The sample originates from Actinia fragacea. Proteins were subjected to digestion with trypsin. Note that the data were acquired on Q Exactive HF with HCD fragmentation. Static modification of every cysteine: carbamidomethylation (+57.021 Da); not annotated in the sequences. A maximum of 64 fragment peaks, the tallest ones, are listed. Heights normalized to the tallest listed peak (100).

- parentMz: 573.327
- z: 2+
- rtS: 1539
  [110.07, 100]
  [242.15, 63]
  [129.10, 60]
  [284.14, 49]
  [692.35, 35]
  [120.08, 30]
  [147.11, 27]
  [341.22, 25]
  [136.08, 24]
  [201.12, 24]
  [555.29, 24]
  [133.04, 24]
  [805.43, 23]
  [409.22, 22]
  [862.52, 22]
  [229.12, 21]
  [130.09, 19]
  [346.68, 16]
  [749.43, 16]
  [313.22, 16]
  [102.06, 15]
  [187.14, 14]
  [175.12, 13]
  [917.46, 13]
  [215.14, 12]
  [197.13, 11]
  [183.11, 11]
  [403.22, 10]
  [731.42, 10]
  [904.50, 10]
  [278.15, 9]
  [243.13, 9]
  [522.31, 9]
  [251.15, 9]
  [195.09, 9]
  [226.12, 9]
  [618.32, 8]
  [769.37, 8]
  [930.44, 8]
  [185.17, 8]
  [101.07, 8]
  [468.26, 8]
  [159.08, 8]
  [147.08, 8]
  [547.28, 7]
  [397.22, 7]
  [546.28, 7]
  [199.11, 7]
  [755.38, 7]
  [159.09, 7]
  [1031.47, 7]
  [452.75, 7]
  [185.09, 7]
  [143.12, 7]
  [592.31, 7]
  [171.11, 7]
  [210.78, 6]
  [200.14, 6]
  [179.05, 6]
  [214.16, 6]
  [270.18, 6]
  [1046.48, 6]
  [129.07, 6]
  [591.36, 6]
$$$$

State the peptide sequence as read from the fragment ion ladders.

The neutral mass of the precursor (m/z 573.327, 2+) is 1144.639 Da.

y series, reading in from the C-terminus, initial value water plus a proton (19.018):
y ion 147.08: +128.06 = maybe Q, or A + G; order not shown
y ion 284.14: +137.06 = H
y ion 397.22: +113.08 = L/I
y ion 468.26: +71.04 = A
y ion 555.29: +87.03 = S
y ion 692.35: +137.06 = H
y ion 805.43: +113.08 = L/I
y ion 904.50: +99.07 = V
From: last y ion; to: whole peptide (MH+); difference: 241.15 = maybe L/I + Q; order not shown

b-ion series, N-terminus onward, starting at 1.007 (a proton):
b ion 129.07: +128.06 = maybe Q, or A + G; order not shown
b ion 242.15: +113.08 = L/I
b ion 341.22: +99.07 = V
b ion 591.36: +250.14 = maybe H + L/I; order not shown
b ion 749.43: +158.07 = maybe A + S, or G + T; order not shown
b ion 862.52: +113.09 = L/I
(MH+ - H2O) less the final b ion: 265.12 = maybe H + Q; order not shown

Together the steps give <gap 128.06>LVLHSALH<gap 128.06>, with each open stretch written as its mass. Leu and Ile weigh the same, so both are written L.

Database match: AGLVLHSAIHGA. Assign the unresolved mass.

- AG: calculated 128.059, observed 128.06
- GA: calculated 128.059, observed 128.06
Whole peptide: calculated 1144.635 Da, measured 1144.639.

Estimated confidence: confident, 99%
Ions assigned:
mz,ion
147.08,y2+ +GA
284.14,y3+ +H
397.22,y4+ +I
468.26,y5+ +A
555.29,y6+ +S
692.35,y7+ +H
346.68,y7++
805.43,y8+ +L
403.22,y8++
904.50,y9+ +V
452.75,y9++
129.07,b2+ +AG
242.15,b3+ +L
341.22,b4+ +V
591.36,b6+ +LH
749.43,b8+ +SA
862.52,b9+ +I
731.42,b8-H2O+
101.07,a2+
214.16,a3+
313.22,a4+
143.12,internal GL-CO
159.08,internal SA
171.11,internal GL
195.09,internal HG
251.15,internal LH
270.18,internal GLV
409.22,internal LHSA
110.07,imm. H